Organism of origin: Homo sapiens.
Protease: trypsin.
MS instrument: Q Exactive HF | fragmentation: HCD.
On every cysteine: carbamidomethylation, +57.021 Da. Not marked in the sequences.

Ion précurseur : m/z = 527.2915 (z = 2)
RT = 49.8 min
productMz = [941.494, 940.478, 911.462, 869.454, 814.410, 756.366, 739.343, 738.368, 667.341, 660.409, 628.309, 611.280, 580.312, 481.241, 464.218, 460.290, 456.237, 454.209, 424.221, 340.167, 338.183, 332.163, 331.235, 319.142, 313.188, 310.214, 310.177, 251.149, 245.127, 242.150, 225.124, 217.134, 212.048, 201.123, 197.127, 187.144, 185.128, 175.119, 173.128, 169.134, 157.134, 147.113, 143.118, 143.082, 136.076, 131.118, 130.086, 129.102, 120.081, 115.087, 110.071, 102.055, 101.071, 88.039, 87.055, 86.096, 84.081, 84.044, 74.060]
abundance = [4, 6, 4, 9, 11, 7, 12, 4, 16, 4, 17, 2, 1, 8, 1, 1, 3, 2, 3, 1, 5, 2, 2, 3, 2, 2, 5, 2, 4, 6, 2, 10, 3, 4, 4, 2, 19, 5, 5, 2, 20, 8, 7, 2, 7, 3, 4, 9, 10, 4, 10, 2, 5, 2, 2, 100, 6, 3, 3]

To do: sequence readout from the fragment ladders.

The precursor at m/z 527.2915 with charge 2+ has a neutral mass of 1052.568 Da.

From a start of water plus a proton (19.018), the y ions read from the C-terminal end:
y1 147.113: +128.095 = K
y2 310.177: +163.064 = Y
y3 424.221: +114.044 = N
y4 481.241: +57.020 = G
y5 628.309: +147.068 = F
y6 756.366: +128.057 = Q
y7 869.454: +113.088 = L/I
y8 940.478: +71.024 = A
Remainder from the last y ion to MH+: 113.10 = L/I

Peptide match LAIQFGNYK; calc. mass 1052.565 Da. Telling L from I takes more than these masses.

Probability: 99%
Peak identities: immonium Q-NH3 at 84.044, immonium K-NH3 at 84.081, immonium L/I at 86.096, immonium N at 87.055, immonium Q at 101.071, immonium F at 120.081, y1-H2O at 129.102, y1-NH3 at 130.086, immonium Y at 136.076, y1 at 147.113, a2 at 157.134, b2 at 185.128, int(IQ) at 242.150, y2 at 310.177, int(AIQ) at 313.188, int(FGN) at 319.142, y3 at 424.221, y4-NH3 at 464.218, y4 at 481.241, y5-NH3 at 611.280, y5 at 628.309, y6-NH3 at 739.343, y6 at 756.366, y7 at 869.454, y8 at 940.478